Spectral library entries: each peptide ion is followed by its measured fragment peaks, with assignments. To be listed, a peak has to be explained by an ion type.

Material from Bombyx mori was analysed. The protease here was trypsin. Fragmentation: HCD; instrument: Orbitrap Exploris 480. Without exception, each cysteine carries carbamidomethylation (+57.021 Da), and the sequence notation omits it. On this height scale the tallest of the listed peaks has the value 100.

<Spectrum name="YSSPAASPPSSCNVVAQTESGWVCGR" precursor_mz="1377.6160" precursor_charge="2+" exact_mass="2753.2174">
<m_z>232.141 238.119 240.135 256.130 282.146 320.124 327.167 369.179 392.172 491.241 559.252 577.263 643.253 646.284 664.297 677.323 734.342 821.375 950.420 1037.470 1051.466 1179.527 1250.563 1349.630 1350.634 1448.705 1449.702 1562.742 1563.751 1722.792 1993.901 2073.933 2090.960 2177.996</m_z>
<rel>30 11 37 19 18 15 43 13 57 35 17 12 12 28 19 14 24 43 21 22 51 39 100 59 66 12 17 15 18 12 26 14 78 20</rel>
<ann>"y2" "SPA-H2O internal" "PAA internal" "SPA internal" "SPP internal" "b3-H2O" "SPAA internal" "SPPS internal" "y3" "y4" "b6-H2O" "b6" "PPSSCN internal" "b7-H2O" "b7" "y5" "y6" "y7" "y8" "y19-NH3++" "y9" "y10" "y11" "y12" "y12 M+1" "y13" "y13 M+1" "y14" "y14 M+1" "y15" "y18" "y19-NH3" "y19" "y20"</ann>
</Spectrum>
Match confidence: 99%

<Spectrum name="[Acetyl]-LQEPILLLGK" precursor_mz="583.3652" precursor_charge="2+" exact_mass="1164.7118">
<m_z>128.107 129.101 130.087 147.113 186.124 204.135 256.166 266.151 284.161 317.220 324.229 377.267 413.203 430.304 437.313 453.272 543.388 550.397 656.473 753.526 864.556 882.569 993.610 1010.621</m_z>
<rel>100 10 5 13 4 20 11 13 37 16 20 5 7 24 21 5 13 7 3 46 7 20 9 4</rel>
<ann>"a1" "y1-H2O" "y1-NH3" "y1" "y2-H2O" "y2" "a2" "b2-H2O" "b2" "y3" "PIL internal" "y7++" "b3" "y4" "PILL internal" "EPIL internal" "y5" "PILLL internal" "y6" "y7" "y8-H2O" "y8" "y9-NH3" "y9"</ann>
</Spectrum>
Match confidence: 90%